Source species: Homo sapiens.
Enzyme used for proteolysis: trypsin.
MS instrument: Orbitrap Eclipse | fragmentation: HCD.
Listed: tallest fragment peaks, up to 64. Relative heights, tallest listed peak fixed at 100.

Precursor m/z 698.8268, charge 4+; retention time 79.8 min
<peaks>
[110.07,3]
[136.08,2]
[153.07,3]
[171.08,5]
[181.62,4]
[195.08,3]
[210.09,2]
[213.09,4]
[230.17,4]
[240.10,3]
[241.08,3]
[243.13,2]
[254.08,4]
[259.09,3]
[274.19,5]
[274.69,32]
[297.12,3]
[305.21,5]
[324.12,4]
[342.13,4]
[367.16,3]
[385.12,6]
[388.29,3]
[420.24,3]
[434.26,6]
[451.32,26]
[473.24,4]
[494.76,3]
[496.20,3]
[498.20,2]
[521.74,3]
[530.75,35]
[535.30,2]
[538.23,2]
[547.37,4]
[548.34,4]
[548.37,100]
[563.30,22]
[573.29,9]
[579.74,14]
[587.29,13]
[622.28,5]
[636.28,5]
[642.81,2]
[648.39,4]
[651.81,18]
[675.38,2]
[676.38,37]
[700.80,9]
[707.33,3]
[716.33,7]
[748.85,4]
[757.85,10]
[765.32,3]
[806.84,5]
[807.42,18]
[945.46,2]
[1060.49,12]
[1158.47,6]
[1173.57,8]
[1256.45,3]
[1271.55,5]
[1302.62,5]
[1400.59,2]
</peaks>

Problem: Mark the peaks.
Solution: y1 (451.32); y2 (548.37); y2++ (274.69); b1 (434.26); b2 (563.30); b3 (676.38); b4 (807.42); b7 (1256.45); b7-H3PO4 (1158.47); b8-H3PO4 (1271.55); b9-H3PO4 (1400.59); a2 (535.30); a3 (648.39); internal EE-H2O (241.08); internal EL (243.13); internal EE (259.09); whole tag (305.21)

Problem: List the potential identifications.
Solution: (+304.21)-EELMS(+79.97)S(+79.97)DLEETAGSTSIPK(+304.21) (prob. 99%)